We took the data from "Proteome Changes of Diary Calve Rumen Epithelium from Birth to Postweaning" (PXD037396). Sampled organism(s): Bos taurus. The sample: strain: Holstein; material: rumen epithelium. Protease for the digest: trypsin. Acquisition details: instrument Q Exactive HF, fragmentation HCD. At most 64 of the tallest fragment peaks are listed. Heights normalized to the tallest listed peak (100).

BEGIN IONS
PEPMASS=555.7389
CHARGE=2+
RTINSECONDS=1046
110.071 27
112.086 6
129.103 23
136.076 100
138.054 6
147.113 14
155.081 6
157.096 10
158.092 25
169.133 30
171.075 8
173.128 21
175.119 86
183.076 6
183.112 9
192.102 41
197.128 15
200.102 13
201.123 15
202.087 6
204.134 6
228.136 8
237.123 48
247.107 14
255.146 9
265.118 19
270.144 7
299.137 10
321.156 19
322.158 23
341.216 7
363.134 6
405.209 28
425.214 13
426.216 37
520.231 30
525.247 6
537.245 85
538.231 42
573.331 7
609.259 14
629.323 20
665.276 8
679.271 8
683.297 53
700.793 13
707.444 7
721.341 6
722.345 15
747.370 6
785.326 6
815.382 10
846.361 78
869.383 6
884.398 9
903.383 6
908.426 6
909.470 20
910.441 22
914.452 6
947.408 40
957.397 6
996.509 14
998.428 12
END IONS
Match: YTYYDTER
P(correct): 0.99
PTMs: none; Calculated monoisotopic mass: 1109.4666 Da; Error: -3.0 ppm; Intensity explained: 41%; Bond coverage: 6 of 7; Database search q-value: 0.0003; Stretches of unproven order: T6-E7
Peak annotations: 136.076 -> immonium Y, 175.119 -> y1, 846.361 -> y6, 683.297 -> y5, 237.123 -> a2, 947.408 -> y7, 520.231 -> y4, 405.209 -> y3, 158.092 -> y1-NH3, 265.118 -> b2, 247.107 -> b2-H2O, 112.086 -> immonium R-NH3